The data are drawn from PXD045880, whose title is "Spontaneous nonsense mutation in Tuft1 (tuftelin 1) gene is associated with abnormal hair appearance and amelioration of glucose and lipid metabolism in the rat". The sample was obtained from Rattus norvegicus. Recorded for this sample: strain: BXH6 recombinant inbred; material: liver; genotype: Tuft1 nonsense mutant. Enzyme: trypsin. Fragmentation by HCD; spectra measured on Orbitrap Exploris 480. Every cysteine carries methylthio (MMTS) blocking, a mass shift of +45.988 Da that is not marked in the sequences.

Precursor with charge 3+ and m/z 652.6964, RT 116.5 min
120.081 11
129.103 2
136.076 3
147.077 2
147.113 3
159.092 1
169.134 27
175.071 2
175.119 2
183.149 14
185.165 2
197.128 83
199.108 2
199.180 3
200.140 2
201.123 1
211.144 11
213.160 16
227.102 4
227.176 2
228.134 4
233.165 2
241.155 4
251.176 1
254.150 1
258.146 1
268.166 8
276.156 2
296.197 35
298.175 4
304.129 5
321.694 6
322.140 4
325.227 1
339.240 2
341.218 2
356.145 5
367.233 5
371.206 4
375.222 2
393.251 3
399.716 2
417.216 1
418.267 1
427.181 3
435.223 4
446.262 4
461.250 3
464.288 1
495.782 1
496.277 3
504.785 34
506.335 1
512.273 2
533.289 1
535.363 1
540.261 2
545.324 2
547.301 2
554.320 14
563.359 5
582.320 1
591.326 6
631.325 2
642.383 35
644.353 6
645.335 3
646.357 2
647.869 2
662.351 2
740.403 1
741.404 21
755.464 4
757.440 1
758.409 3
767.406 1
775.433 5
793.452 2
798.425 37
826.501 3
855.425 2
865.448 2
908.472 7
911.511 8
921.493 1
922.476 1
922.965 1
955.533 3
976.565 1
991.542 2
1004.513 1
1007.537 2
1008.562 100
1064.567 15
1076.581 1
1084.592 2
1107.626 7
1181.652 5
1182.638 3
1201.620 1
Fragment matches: {"imm. F": 120.081, "y1-H2O": 129.103, "a2": 147.077, "y1": 147.113, "b2": 175.071, "y2-H2O": 258.146, "y2": 276.156, "b3-H2O": 304.129, "y6++": 321.694, "b3": 322.140, "y3": 375.222, "b4-H2O": 417.216, "b4": 435.223, "y4": 446.262, "y5": 545.324, "y11-H2O++": 582.320, "y11++": 591.326, "y6": 642.383, "b6-NH3": 645.335, "y12++": 647.869, "b6": 662.351, "y7": 755.464, "b7-NH3": 758.409, "b7": 775.433, "y8": 826.501, "y9": 955.533, "y10": 1084.592, "y11": 1181.652, "b11": 1201.620}
Proposed peptide: SSFLLNLPEEAIPVAVEK (confident)
Modified residues: none
Elemental formula: C90H146N20O28
Monoisotopic mass: 1955.0615 Da
Error: +3.0 ppm
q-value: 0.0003
Neutral mass: 1955.067 Da
Residues the ladder does not order: L5-N6